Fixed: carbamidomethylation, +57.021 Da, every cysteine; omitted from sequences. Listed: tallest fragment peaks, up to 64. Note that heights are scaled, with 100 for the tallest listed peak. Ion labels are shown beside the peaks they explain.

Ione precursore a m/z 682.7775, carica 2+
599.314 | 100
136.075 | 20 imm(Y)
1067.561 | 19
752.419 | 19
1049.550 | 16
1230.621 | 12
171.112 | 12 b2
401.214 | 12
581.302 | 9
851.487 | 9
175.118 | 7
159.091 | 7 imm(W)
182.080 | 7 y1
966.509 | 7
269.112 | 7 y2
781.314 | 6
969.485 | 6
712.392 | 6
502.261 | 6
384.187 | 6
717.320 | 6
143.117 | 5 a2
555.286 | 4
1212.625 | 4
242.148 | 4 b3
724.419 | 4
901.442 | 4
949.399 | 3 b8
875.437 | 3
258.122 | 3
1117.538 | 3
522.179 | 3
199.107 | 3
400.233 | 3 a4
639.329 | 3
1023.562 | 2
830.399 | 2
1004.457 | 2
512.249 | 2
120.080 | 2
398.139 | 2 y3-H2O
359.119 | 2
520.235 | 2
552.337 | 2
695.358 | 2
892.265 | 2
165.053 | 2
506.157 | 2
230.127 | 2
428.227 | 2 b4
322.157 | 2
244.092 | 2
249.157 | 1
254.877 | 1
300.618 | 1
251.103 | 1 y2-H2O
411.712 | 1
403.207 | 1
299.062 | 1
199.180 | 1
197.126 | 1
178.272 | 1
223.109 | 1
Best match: VAAWYDNEM[Oxidation]SY
Confidence: high
Could also be: none close
Modified residues: oxidation on M9
Chemical formula: C61H81N13O21S
Calculated mass: 1363.5391 Da
Precursor mass error: +1.0 ppm
Explained intensity: 19%
Backbone bonds with an ion: 6 of 10
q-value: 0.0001
Neutral mass: 1363.540 Da
Residues the ladder does not order: V1-A2, Y5-E8

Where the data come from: The sample was taken from Staphylococcus aureus. Enzymatic digestion was performed using trypsin. Instrument used: Orbitrap Fusion Lumos.